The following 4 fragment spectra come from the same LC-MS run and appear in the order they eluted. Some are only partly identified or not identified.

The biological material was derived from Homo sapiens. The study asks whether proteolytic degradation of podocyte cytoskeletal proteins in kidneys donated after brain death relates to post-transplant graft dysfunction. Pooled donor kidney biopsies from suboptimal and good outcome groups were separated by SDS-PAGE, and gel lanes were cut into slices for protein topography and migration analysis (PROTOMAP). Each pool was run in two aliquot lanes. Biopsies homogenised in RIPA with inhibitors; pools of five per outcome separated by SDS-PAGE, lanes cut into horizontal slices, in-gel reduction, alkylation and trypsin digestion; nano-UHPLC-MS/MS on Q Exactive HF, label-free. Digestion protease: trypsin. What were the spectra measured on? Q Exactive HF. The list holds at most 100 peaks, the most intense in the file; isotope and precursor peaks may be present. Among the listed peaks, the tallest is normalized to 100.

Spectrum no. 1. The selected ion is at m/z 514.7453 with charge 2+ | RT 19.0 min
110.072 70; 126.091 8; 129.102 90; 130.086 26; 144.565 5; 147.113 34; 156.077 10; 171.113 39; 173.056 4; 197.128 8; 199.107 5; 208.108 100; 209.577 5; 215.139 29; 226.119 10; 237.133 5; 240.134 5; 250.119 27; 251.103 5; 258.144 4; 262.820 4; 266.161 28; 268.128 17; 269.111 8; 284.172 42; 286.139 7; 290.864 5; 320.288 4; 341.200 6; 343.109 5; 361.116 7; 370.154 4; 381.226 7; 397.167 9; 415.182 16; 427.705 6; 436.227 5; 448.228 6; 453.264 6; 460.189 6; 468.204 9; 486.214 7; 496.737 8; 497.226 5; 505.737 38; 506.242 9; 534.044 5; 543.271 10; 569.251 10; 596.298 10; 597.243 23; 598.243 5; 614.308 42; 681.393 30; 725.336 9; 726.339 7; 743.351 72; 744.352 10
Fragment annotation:
147.113,y1 +K
284.172,y2 +H
543.271,y4 +C[Carbamidomethyl]V
614.308,y5 +A
743.351,y6 +E
436.227,y7^2+ +K
286.139,b2 +[Acetyl]-DK
415.182,b3 +E
486.214,b4 +A
129.102,y1-H2O
130.086,y1-NH3
266.161,y2-H2O
725.336,y6-H2O
268.128,b2-H2O
269.111,b2-NH3
397.167,b3-H2O
468.204,b4-H2O
258.144,a2
505.737,p-H2O^2+
237.133,int. VH
343.109,int. EAC[Carbamidomethyl]-H2O
361.116,int. EAC[Carbamidomethyl]
460.189,int. EAC[Carbamidomethyl]V
110.072,immonium H
506.242,p-H2O^2+ iso1
726.339,y6-H2O iso1
744.352,y6 iso1
Potential peptides:
1. [Acetyl]-DKEAC[Carbamidomethyl]VHK: 0.90

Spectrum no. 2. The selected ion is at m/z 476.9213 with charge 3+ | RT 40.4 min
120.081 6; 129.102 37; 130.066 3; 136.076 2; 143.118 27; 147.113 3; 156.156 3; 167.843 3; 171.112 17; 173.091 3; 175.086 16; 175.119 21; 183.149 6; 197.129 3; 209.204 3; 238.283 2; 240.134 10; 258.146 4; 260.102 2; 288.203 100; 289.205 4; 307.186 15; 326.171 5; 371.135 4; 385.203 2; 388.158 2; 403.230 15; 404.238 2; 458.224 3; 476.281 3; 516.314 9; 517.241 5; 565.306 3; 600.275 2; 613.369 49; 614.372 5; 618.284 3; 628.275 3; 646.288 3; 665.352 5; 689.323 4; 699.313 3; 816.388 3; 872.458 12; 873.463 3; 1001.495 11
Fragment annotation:
175.119,y1 +R
288.203,y2 +I
403.230,y3 +D
516.314,y4 +L
613.369,y5 +P
307.186,y5^2+
872.458,y7 +GW[Oxidation]
1001.495,y8 +E
565.306,y9^2+ +K
665.352,y11^2+ +AE
171.112,b2 +VA
816.388,b7
143.118,a2
240.134,int. EK-H2O
258.146,int. EK
260.102,int. GW[Oxidation]
326.171,int. PLD
458.224,int. AEKE
517.241,int. KEGW[Oxidation]
289.205,y2 iso1
614.372,y5 iso1
873.463,y7 iso1
Potential peptides:
1. VAEKEGW[Oxidation]PLDIR: 0.75

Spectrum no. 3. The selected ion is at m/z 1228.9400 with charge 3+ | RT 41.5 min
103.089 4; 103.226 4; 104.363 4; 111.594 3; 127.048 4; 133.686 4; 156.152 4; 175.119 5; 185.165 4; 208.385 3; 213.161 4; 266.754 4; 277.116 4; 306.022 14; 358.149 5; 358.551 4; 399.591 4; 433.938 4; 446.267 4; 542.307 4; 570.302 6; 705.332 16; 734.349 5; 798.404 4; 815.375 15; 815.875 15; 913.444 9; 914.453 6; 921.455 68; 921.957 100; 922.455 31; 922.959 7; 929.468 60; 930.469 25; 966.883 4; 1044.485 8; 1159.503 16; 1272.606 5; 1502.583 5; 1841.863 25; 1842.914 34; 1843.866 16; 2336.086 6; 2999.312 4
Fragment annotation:
175.119,y1 +R
929.468,y7
1044.485,y8 +D
213.161,b2 +VL
185.165,a2
930.469,y7 iso1
Potential peptides:
1. VLQEEPPLLPGHMGFSGDFQSFVKDC[Carbamidomethyl]LTKDHR: 0.35

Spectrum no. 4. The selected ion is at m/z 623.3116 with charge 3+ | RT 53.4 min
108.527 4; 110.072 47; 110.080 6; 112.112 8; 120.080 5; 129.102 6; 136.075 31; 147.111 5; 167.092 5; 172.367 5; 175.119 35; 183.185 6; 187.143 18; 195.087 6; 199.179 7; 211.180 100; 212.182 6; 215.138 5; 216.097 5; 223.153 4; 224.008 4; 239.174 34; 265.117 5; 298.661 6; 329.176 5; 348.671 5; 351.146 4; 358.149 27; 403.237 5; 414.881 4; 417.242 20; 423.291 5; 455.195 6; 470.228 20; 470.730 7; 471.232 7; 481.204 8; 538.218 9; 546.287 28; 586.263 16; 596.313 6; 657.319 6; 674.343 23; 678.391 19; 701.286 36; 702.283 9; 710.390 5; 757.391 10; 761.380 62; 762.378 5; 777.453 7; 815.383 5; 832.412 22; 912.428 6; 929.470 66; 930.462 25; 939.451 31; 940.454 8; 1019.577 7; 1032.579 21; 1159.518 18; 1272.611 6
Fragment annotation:
175.119,y1 +R
417.242,y3 +IE
546.287,y4 +E
674.343,y5 +Q
761.380,y6 +S
832.412,y7 +A
929.470,y8 +P
1159.518,y10 +DD
1272.611,y11 +L
815.383,y14^2+ +YGH
239.174,b2 +[Delta:H(2)C(2)]-IV
596.313,b5 +YGH
298.661,b5^2+
939.451,b8 +LDD
470.228,b8^2+
657.319,y5-NH3
912.428,y8-NH3
112.112,a1
211.180,a2
167.092,int. GH-CO
195.087,int. GH
216.097,int. SQ
358.149,int. YGH
471.232,int. YGHL
481.204,int. HLDD
110.072,immonium H
136.075,immonium Y
212.182,a2 iso1
470.730,b8^2+ iso1
762.378,y6 iso1
940.454,b8 iso1
Potential peptides:
1. [Delta:H(2)C(2)]-IVYGHLDDPASQEIER: 0.85